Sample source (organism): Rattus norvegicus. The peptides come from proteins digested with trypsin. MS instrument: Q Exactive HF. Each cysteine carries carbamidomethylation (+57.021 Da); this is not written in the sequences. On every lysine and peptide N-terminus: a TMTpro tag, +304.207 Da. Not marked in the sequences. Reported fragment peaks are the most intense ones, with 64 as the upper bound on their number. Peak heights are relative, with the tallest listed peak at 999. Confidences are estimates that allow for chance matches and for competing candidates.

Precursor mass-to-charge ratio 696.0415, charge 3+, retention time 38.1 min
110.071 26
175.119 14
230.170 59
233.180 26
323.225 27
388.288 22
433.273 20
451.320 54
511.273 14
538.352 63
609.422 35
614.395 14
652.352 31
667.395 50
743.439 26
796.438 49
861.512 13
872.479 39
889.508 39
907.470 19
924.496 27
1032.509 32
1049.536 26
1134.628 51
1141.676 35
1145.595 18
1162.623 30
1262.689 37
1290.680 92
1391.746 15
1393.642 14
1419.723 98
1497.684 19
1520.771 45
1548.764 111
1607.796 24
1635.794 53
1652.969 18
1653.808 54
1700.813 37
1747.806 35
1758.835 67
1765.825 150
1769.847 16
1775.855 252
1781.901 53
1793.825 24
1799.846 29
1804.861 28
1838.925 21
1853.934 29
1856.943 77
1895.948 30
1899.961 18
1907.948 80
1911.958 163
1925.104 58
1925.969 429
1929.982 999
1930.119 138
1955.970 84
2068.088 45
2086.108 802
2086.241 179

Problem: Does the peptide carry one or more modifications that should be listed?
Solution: No, none to report.

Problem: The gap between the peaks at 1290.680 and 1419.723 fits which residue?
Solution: Gap of 129.043 observed, consistent with residue mass 129.043 for glutamate (E).

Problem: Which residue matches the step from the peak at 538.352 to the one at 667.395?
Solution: Gap 129.043: glutamate (E), residue mass 129.043.

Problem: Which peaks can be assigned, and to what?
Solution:
y1 451.320
y2 538.352
y3 667.395
y4 796.438
y5 924.496
b5 889.508
b6 1049.536
b7 1162.623
b8 1290.680
b9 1419.723
b10 1548.764
b11 1635.794
y5-NH3 907.470
b3-NH3 614.395
b4-NH3 743.439
b5-NH3 872.479
b6-NH3 1032.509
b7-NH3 1145.595
a5 861.512
a7 1134.628
a8 1262.689
a10 1520.771
a11 1607.796
parent 2086.108

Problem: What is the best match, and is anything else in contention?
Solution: GLREECLQEESK
How sure: 99%

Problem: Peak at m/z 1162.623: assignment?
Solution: m/z 1162.623: b7, the first 7 residues (GLREECL), charge 1+.

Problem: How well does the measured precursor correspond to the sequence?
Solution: The m/z calculates to 696.0413, so the error is +0.2 ppm.

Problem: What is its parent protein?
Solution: Intraflagellar transport protein 81 homolog (Ift81, P83829), residues 551 to 562.